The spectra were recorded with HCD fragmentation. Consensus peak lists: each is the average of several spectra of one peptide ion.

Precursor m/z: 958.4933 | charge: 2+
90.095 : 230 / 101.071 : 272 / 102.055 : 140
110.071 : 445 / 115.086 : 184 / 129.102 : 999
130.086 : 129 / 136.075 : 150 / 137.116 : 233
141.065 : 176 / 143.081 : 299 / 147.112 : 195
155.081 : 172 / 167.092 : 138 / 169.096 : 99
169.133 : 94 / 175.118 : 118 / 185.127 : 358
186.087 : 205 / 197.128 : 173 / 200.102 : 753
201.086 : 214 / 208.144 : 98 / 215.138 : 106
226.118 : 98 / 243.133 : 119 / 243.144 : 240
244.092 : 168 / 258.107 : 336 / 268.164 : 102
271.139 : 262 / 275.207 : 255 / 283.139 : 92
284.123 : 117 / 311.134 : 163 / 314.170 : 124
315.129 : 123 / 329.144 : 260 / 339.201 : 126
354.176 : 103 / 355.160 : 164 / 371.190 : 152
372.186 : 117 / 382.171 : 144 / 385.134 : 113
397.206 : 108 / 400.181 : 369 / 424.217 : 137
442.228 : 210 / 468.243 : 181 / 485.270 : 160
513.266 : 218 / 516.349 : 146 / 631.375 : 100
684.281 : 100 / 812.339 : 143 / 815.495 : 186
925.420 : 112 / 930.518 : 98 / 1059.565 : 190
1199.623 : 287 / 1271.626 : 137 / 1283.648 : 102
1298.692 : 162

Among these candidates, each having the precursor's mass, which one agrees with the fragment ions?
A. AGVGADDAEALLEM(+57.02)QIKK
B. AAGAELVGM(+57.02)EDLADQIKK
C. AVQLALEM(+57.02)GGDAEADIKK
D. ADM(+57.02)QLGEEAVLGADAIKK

B
Matched b and y ion counts: 3 for A, 12 for B, 2 for C and 4 for D.

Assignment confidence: 99%
Peak labels:
  101.071 imm(Q)
  102.055 imm(E)
  115.086 a2
  129.102 y1-H2O
  130.086 y1-NH3
  143.081 b2
  147.112 y1
  200.102 b3
  243.144 a4
  258.107 internal GAE
  271.139 b4
  275.207 y2
  314.170 internal AEL
  315.129 internal ADQ
  329.144 internal AGAE
  371.190 internal GAEL
  372.186 a5
  382.171 b5-H2O
  400.181 b5
  485.270 a6
  513.266 b6
  516.349 y4
  631.375 y5
  815.495 y7
  930.518 y8
  1059.565 y9